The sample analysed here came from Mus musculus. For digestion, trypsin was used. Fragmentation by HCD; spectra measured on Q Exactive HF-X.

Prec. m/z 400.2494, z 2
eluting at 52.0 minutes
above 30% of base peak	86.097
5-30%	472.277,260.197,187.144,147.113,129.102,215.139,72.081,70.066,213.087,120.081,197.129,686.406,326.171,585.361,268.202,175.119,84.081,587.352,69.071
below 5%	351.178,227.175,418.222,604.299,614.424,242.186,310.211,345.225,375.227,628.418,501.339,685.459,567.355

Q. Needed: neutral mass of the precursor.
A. Take the m/z, subtract 1.00728, multiply what remains by 2, and you get 798.484 Da.

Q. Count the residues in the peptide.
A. Length: 7 residues.

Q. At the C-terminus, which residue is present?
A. K (lysine).

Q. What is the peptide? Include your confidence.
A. ITIPDIK
Probability: 0.99

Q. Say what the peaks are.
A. immonium P (70.066), immonium K-NH3 (84.081), immonium L/I (86.097), y1-H2O (129.102), y1 (147.113), a2 (187.144), b2-H2O (197.129), internal-PD (213.087), b2 (215.139), y2-H2O (242.186), y2 (260.197), b3-H2O (310.211), internal-IPD (326.171), y3 (375.227), y4 (472.277), y5-H2O (567.355), y5 (585.361), y6 (686.406)

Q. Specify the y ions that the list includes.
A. y1, y2, y3, y4, y5 and y6.

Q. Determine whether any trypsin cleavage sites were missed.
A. It has none.

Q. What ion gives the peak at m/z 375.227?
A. m/z: 375.227 | Ion: y3 | Description: the last 3 residues (DIK), charge 1+

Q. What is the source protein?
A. Serine/threonine-protein kinase Chk1 (Chek1, O35280), residues 254 to 260.